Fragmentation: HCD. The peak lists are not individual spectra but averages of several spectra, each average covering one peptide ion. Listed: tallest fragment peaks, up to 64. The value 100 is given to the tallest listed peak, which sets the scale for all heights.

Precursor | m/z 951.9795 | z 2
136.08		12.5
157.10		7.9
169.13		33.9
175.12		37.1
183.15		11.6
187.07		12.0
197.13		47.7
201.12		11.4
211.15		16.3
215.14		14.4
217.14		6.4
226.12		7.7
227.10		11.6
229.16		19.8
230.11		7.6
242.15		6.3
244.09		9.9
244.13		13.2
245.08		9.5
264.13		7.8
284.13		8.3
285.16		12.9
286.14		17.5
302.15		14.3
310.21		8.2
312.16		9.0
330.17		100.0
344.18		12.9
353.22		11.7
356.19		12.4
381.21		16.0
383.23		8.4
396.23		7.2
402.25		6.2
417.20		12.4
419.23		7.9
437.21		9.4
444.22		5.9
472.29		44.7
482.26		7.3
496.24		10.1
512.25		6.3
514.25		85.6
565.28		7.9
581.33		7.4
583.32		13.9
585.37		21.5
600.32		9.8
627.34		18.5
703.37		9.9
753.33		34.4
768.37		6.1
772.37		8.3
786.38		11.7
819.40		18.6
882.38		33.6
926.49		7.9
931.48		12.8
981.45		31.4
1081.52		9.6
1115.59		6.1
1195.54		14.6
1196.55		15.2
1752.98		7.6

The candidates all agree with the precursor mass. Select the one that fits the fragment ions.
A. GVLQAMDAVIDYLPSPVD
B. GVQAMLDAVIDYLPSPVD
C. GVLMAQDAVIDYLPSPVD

Final answer: B, GVQAMLDAVIDYLPSPVD.

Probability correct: 0.99
Peak labels:
m/z 136.08: immonium Y
m/z 157.10: b2
m/z 285.16: b3
m/z 286.14: DAV internal
m/z 312.16: y3-H2O
m/z 330.17: y3
m/z 356.19: b4
m/z 381.21: PSPV internal
m/z 417.20: y4
m/z 496.24: y5-H2O
m/z 514.25: y5
m/z 600.32: b6
m/z 627.34: y6
m/z 768.37: b8-H2O
m/z 786.38: b8